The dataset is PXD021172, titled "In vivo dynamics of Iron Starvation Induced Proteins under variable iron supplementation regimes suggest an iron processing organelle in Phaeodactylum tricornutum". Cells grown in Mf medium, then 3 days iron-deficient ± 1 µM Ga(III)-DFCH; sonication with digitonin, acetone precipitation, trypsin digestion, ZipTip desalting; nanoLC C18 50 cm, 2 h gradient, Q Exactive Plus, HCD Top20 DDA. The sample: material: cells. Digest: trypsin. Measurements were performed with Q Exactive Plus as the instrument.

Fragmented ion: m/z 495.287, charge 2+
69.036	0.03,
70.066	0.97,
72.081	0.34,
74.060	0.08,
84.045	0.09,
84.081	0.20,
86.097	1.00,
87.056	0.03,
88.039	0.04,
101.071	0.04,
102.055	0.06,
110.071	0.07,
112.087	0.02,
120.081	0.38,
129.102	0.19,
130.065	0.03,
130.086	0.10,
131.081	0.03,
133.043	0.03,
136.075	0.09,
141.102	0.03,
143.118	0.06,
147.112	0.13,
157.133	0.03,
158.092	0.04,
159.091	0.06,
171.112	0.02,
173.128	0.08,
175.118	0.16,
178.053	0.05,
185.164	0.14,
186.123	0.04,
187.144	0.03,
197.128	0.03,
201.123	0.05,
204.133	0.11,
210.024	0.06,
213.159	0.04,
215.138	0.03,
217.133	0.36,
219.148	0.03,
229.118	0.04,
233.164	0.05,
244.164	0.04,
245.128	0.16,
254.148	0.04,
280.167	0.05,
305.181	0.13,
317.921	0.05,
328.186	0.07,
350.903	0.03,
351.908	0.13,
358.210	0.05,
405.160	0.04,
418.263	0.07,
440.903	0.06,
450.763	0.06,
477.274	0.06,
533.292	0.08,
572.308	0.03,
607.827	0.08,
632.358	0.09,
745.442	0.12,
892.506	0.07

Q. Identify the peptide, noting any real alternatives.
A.
1. PFLVDLTGK, probability 99%

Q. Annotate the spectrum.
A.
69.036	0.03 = ?,
70.066	0.97 = Imm-P,
72.081	0.34 = Imm-V,
74.060	0.08 = Imm-T,
84.045	0.09 = ?,
84.081	0.20 = Imm-K-NH3,
86.097	1.00 = Imm-L/I,
87.056	0.03 = ?,
88.039	0.04 = Imm-D,
101.071	0.04 = ?,
102.055	0.06 = ?,
110.071	0.07 = ?,
112.087	0.02 = ?,
120.081	0.38 = Imm-F,
129.102	0.19 = y1-H2O,
130.065	0.03 = ?,
130.086	0.10 = y1-NH3,
131.081	0.03 = ?,
133.043	0.03 = ?,
136.075	0.09 = ?,
141.102	0.03 = ?,
143.118	0.06 = ?,
147.112	0.13 = y1,
157.133	0.03 = ?,
158.092	0.04 = ?,
159.091	0.06 = ?,
171.112	0.02 = ?,
173.128	0.08 = ?,
175.118	0.16 = ?,
178.053	0.05 = ?,
185.164	0.14 = internal-LV-CO,
186.123	0.04 = y2-H2O,
187.144	0.03 = internal-LT-CO,
197.128	0.03 = internal-LT-H2O,
201.123	0.05 = y4-NH3(2+),
204.133	0.11 = y2,
210.024	0.06 = ?,
213.159	0.04 = internal-LV,
215.138	0.03 = internal-LT,
217.133	0.36 = a2,
219.148	0.03 = ?,
229.118	0.04 = internal-DL,
233.164	0.05 = ?,
244.164	0.04 = ?,
245.128	0.16 = b2,
254.148	0.04 = ?,
280.167	0.05 = ?,
305.181	0.13 = y3,
317.921	0.05 = ?,
328.186	0.07 = internal-LVD,
350.903	0.03 = ?,
351.908	0.13 = ?,
358.210	0.05 = b3,
405.160	0.04 = ?,
418.263	0.07 = y4,
440.903	0.06 = ?,
450.763	0.06 = ?,
477.274	0.06 = ?,
533.292	0.08 = y5,
572.308	0.03 = b5,
607.827	0.08 = ?,
632.358	0.09 = y6,
745.442	0.12 = y7,
892.506	0.07 = y8

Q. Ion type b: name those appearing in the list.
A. b2, b3 and b5.

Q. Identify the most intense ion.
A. It is Imm-L/I at m/z 86.097: the immonium ion of leucine or isoleucine.